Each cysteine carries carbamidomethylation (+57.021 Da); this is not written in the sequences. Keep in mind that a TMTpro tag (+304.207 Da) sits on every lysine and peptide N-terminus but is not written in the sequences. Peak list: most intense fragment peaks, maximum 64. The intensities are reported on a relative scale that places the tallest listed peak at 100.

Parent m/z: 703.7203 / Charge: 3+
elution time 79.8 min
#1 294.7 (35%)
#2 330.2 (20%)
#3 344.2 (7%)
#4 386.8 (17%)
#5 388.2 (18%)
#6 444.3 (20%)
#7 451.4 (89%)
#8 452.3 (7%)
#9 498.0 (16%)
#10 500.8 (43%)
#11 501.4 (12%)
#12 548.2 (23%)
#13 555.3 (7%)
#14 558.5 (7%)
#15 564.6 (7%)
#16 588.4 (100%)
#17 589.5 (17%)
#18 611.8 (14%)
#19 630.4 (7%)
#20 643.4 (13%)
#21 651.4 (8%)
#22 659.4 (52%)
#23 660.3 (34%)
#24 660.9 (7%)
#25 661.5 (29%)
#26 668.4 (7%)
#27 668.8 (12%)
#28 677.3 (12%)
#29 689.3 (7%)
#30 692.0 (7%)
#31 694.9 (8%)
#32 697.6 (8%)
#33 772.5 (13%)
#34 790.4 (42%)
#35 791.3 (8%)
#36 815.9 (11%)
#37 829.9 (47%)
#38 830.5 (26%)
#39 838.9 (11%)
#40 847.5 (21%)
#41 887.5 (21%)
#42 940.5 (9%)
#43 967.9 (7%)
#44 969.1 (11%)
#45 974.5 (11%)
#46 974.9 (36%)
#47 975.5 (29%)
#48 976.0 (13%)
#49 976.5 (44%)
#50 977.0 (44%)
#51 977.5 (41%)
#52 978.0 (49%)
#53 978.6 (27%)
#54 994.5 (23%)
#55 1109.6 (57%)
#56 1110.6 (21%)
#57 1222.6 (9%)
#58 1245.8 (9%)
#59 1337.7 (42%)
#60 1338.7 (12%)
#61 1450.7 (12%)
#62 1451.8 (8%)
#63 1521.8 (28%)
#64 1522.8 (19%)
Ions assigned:
y1 451.4
y2 588.4
y2++ 294.7
y3 659.4
y3++ 330.2
y4 772.5
y4++ 386.8
y5 887.5
y5++ 444.3
y6++ 500.8
y12+++ 564.6
b3 548.2
b5 790.4
b6 847.5
b7 994.5
b7++ 498.0
b8 1109.6
b8++ 555.3
b9 1222.6
b9++ 611.8
b10 1337.7
b11 1450.7
b12 1521.8
b13++ 829.9
y9-H2O++ 651.4
b4-H2O 643.4
b7-H2O 976.5
y1 M+1 452.3
y2 M+1 589.5
b5 M+1 791.3
b8 M+1 1110.6
b10 M+1 1338.7
b11 M+1 1451.8
b12 M+1 1522.8
Putative peptide: GGELEGFDIDLAHK (99%)
Modified residues: only the fixed ones | Calculated monoisotopic mass: 2108.1399 Da | Precursor mass error: -0.4 ppm | Matched intensity: 64% | Cleavages seen: 11 of 13 | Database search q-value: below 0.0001 | From protein: Sugar-binding protein (KY5_2806, A0A291Q8S0) | Position in protein: 111-124 | Organism: Streptomyces formicae

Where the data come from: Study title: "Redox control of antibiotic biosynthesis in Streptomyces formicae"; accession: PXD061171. Organism: Streptomyces formicae. Conditions of this sample: material: whole-cell biomass; medium: SFM agar; time: 5 days growth. Proteins were cut into peptides with trypsin. MS instrument: Orbitrap Eclipse | fragmentation: CID. Fragment tolerance: 0.5 m/z.